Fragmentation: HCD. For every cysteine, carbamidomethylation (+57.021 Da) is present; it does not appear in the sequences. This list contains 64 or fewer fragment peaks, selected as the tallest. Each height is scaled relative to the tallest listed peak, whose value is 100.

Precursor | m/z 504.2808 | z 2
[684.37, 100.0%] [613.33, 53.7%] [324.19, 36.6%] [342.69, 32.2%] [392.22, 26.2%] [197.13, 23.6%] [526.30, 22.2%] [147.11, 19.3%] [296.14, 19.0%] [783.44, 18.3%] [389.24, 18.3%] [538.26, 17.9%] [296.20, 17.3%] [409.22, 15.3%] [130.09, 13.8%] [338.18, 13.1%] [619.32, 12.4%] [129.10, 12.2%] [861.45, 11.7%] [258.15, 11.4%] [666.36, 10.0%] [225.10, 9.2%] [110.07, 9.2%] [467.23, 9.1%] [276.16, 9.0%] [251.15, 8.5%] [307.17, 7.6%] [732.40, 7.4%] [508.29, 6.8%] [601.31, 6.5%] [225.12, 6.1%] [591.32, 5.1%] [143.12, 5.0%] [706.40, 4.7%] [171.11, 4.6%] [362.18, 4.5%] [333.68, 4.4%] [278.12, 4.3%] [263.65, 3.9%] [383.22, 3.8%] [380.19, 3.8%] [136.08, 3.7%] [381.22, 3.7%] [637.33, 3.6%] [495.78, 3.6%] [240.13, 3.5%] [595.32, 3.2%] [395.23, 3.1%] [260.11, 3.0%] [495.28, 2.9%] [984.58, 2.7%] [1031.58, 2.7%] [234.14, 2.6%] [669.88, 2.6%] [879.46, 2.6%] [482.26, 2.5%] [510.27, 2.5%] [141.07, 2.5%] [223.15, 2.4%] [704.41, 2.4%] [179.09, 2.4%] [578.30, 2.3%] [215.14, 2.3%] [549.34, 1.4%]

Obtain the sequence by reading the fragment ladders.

Precursor: m/z 504.2808; charge: 2+; neutral mass: 1006.547 Da.

Here is the y series, read from the C-terminus and starting from water plus a proton (19.018):
y1 147.11: +128.09 = K
y2 276.16: +129.05 = E
y3 389.24: +113.08 = L/I
y4 526.30: +137.06 = H
y5 613.33: +87.03 = S
y6 684.37: +71.04 = A
y7 783.44: +99.07 = V
Final y -> MH+: 224.11 = a gap that this step does not resolve

Here is the b series, read from the N-terminus and starting from a proton (1.007):
b ion 225.12: +224.11 = a gap that this step does not resolve
b ion 324.19: +99.07 = V
b ion 395.23: +71.04 = A
b ion 482.26: +87.03 = S
b ion 619.32: +137.06 = H
b ion 732.40: +113.08 = L/I
b ion 861.45: +129.05 = E
Gap from the last b ion to MH+ - H2O: 128.09 = K

Together the steps give [224.11 Da]VASHLEK, with each open stretch written as its mass. Mass does not tell L from I, so L stands for either.

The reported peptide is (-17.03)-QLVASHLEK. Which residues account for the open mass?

224.11: (-17.03)-QL, 224.116 by calculation
Total: 1006.545 Da calculated, 1006.547 Da from the precursor.

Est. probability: 99%
Marked peaks: 110.07 = immonium H, 129.10 = y1-H2O, 130.09 = y1-NH3, 143.12 = int. VA-CO, 147.11 = y1, 171.11 = int. VA, 197.13 = a2, 223.15 = int. HL-CO, 225.10 = int. SH, 225.12 = b2, 251.15 = int. HL, 258.15 = y2-H2O, 263.65 = y4^2, 276.16 = y2, 278.12 = int. ASH-H2O, 296.14 = int. ASH, 296.20 = a3, 307.17 = y5^2, 324.19 = b3, 333.68 = y6-H2O^2, 338.18 = int. SHL, 342.69 = y6^2, 362.18 = int. HLE-H2O, 380.19 = int. HLE, 383.22 = y7-H2O^2, 389.24 = y3, 392.22 = y7^2, 395.23 = b4, 409.22 = int. ASHL, 467.23 = int. SHLE, 482.26 = b5, 495.28 = precursor-H2O^2, 495.78 = precursor-H2O^2 13C, 508.29 = y4-H2O, 526.30 = y4, 591.32 = a6, 595.32 = y5-H2O, 601.31 = b6-H2O, 613.33 = y5, 619.32 = b6, 666.36 = y6-H2O, 684.37 = y6, 704.41 = a7, 732.40 = b7, 783.44 = y7, 861.45 = b8